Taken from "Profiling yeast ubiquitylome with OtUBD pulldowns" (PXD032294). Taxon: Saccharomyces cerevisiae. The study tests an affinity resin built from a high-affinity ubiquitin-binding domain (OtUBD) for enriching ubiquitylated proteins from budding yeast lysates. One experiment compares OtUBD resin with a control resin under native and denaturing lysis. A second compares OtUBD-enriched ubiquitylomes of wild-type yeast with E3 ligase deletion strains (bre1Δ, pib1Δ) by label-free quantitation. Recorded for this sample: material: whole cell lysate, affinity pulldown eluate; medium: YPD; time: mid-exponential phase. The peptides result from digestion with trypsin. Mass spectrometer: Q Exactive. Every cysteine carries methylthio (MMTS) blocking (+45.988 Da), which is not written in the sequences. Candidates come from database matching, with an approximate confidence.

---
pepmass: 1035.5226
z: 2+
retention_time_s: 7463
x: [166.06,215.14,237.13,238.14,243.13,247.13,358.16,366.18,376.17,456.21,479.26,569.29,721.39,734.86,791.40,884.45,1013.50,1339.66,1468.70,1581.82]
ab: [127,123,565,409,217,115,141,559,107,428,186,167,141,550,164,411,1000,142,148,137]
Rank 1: VHELK[GG]YEPTQEIIEDI - 0.90
PTMs: a diglycine remnant of ubiquitin on K5
Intensity explained: 91%
Cleavages seen: 11 of 15
Protein: Myo-inositol transporter 1 (ITR1, P30605)
Position in protein: 569-584
Protein's organism: Saccharomyces cerevisiae
Measured neutral mass: 2069.031 Da
Stretches of unproven order: V1-H2, P8-Q10, D15-I16
Annotation: 215.14 internal EL-28, 237.13 b2, 243.13 internal EL, 247.13 y2, 358.16 y3-18, 366.18 b3, 376.17 y3, 456.21 internal EPTQ, 479.26 b4, 569.29 internal PTQEI, 721.39 b5, 734.86 b11(2+), 791.40 b12(2+), 884.45 b6, 1013.50 b7, 1339.66 b10, 1468.70 b11, 1581.82 b12